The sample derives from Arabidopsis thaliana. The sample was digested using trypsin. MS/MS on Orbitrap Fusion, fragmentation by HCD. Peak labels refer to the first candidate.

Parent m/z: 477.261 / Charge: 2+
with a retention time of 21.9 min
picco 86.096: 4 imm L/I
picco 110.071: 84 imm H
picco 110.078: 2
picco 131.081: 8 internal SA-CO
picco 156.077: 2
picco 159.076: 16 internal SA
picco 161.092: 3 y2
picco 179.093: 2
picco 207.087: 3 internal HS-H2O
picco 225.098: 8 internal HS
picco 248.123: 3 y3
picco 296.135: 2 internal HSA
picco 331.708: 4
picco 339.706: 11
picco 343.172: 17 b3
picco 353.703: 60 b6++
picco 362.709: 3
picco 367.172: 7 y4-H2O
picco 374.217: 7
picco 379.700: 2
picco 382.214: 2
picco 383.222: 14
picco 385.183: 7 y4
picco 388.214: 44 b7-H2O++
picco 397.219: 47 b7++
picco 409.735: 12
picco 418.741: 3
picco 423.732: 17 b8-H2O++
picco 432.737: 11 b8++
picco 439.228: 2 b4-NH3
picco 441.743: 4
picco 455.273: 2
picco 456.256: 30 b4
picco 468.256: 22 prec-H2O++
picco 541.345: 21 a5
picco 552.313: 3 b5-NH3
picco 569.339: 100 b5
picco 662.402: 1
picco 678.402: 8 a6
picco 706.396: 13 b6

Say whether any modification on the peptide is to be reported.
No, none to report.

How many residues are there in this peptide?
Residues: 9.

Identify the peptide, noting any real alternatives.
1. RADLIHSAA, very strong

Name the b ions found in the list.
b3, b4, b5, b6, b7 and b8.

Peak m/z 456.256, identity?
What appears at m/z 456.256 is b4, namely the first 4 residues (RADL), charge 1+.

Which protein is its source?
DExH-box ATP-dependent RNA helicase DExH12 (BRR2A, Q9SYP1), residues 977 to 985 (other genes whose proteins hold it: 8).

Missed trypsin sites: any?
Yes; the enzyme missed 1, after R1.